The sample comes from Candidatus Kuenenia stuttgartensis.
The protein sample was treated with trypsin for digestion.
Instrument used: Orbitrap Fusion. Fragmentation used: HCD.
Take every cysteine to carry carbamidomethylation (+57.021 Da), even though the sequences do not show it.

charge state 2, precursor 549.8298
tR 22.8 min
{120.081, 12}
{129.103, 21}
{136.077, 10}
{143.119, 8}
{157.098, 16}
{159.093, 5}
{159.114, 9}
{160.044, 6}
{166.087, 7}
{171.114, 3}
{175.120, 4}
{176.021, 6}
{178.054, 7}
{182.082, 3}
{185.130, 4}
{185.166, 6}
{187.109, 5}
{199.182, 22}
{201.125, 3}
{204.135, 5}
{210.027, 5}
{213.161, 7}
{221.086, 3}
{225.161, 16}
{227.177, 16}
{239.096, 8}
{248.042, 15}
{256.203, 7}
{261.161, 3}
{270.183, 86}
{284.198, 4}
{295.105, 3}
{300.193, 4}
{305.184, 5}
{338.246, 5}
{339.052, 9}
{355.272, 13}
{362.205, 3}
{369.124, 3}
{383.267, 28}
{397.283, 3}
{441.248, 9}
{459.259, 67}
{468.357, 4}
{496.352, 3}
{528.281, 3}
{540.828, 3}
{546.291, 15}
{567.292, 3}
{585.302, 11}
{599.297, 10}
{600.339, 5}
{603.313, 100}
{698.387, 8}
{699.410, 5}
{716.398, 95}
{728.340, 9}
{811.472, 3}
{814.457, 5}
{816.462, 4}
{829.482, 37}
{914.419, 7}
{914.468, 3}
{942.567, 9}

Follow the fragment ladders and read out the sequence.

Precursor m/z = 549.8298, charge = 2+, neutral mass = 1097.645 Da.

Stepping through the y ions from the C-terminus, beginning from water plus a proton (19.018):
y2 204.135: +185.117 = a gap consistent with G + K
y3 305.184: +101.049 = T
y4 362.205: +57.021 = G
y5 459.259: +97.054 = P
y6 546.291: +87.032 = S
y7 603.313: +57.022 = G
y8 716.398: +113.085 = L/I
y9 829.482: +113.084 = L/I
y10 942.567: +113.085 = L/I
From the final y ion to the whole peptide (MH+): 156.09 = a gap consistent with R, or G + V

b ions, from the N-terminus, starting at a proton (1.007):
b 157.098: +156.091 = a gap consistent with R, or G + V
b 270.183: +113.085 = L/I
b 383.267: +113.084 = L/I
b 496.352: +113.085 = L/I

Combined: {156.091}LLLGSPGT{185.117}. These steps give only the mass of each gap. Any L could be I.

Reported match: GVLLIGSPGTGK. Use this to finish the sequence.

156.091 = GV (calculated 156.090)
185.117 = GK (calculated 185.116)
Calculated mass 1097.644 Da; observed 1097.645 Da.

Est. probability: 99%
Fragment ions: 603.313 (y7) | 716.398 (y8) | 270.183 (b3) | 459.259 (y5) | 829.482 (y9) | 383.267 (b4) | 199.182 (internal LL-CO) | 129.103 (a2) | 157.098 (b2) | 227.177 (internal LL) | 546.291 (y6) | 355.272 (a4) | 585.302 (y7-H2O) | 441.248 (y5-H2O) | 942.567 (y10) | 698.387 (y8-H2O) | 143.119 (internal IG-CO) | 213.161 (internal VL) | 185.166 (internal VL-CO) | 204.135 (y2) | 187.109 (y2-NH3) | 305.184 (y3) | 468.357 (a5) | 284.198 (internal LIG) | 811.472 (y9-H2O) | 397.283 (internal LLIG) | 171.114 (internal IG) | 362.205 (y4) | 528.281 (y6-H2O) | 540.828 (parent-H2O^2) | 496.352 (b5)